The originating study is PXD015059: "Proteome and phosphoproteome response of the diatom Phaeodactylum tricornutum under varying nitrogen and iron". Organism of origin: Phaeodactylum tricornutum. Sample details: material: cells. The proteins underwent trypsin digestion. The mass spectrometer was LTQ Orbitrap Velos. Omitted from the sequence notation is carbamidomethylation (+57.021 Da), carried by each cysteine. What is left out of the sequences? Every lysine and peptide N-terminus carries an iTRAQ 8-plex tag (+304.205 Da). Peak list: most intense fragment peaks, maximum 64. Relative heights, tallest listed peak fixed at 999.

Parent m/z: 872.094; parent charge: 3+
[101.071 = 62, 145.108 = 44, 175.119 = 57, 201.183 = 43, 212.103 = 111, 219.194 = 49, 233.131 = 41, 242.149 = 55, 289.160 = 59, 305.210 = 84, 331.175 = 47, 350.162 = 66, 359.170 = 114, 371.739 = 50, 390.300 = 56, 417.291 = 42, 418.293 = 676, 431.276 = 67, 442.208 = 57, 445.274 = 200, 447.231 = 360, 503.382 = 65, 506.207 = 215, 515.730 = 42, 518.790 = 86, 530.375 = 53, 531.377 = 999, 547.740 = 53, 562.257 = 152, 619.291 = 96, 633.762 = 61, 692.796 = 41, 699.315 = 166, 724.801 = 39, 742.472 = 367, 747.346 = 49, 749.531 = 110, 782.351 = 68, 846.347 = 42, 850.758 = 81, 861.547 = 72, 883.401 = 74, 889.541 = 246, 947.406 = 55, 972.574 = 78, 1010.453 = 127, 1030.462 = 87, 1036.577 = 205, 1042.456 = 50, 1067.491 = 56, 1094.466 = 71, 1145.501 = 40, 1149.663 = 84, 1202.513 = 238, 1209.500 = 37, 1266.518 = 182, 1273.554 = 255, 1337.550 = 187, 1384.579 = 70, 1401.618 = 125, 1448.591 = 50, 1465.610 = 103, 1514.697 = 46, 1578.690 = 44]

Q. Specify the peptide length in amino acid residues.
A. Residues: 21.

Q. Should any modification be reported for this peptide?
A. Yes, this peptide has oxidation on M6 and oxidation on M14.

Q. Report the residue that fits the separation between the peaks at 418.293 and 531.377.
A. The residue matching the gap of 113.084 is leucine or isoleucine (L/I), residue mass 113.084.

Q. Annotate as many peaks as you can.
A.
* 101.071 = imm Q
* 175.119 = y1
* 212.103 = PN internal
* 242.149 = IQ internal
* 289.160 = y3
* 305.210 = intact tag
* 350.162 = y7 2+
* 359.170 = PNF internal
* 390.300 = a1
* 418.293 = b1
* 447.231 = y5
* 503.382 = a2
* 506.207 = PNFM[Oxidation] internal
* 531.377 = b2
* 547.740 = y10 2+
* 562.257 = y6
* 619.291 = PNFM[Oxidation]I internal
* 633.762 = y12 2+
* 699.315 = y7
* 724.801 = y14-NH3 2+
* 742.472 = b4
* 747.346 = PNFM[Oxidation]IQ internal
* 782.351 = y8-CH4SO
* 846.347 = y8
* 850.758 = precursor-CH4SO 3+
* 861.547 = a5
* 883.401 = y9-CH4SO
* 889.541 = b5
* 947.406 = y9
* 972.574 = b6-CH4SO
* 1010.453 = y19-CH4SO 2+
* 1030.462 = y10-CH4SO
* 1036.577 = b6
* 1042.456 = y19 2+
* 1094.466 = y10
* 1145.501 = y11-CH4SO
* 1149.663 = b7
* 1202.513 = y12-CH4SO
* 1209.500 = y11
* 1266.518 = y12
* 1273.554 = y13-CH4SO
* 1337.550 = y13
* 1401.618 = y14-CH4SO
* 1448.591 = y14-NH3
* 1465.610 = y14
* 1514.697 = y15-CH4SO
* 1578.690 = y15

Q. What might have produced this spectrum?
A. IIPNFM[Oxidation]IQAGDFTM[Oxidation]HDGTGGR
Chance of being right: 99%

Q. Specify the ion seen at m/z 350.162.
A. m/z 350.162 represents y7 2+, namely the last 7 residues (HDGTGGR), charge 2+.

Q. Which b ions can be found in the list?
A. b1, b2, b4, b5, b6 and b7.

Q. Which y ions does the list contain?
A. y1, y3, y5, y6, y7, y8, y9, y10, y11, y12, y13, y14, y15 and y19.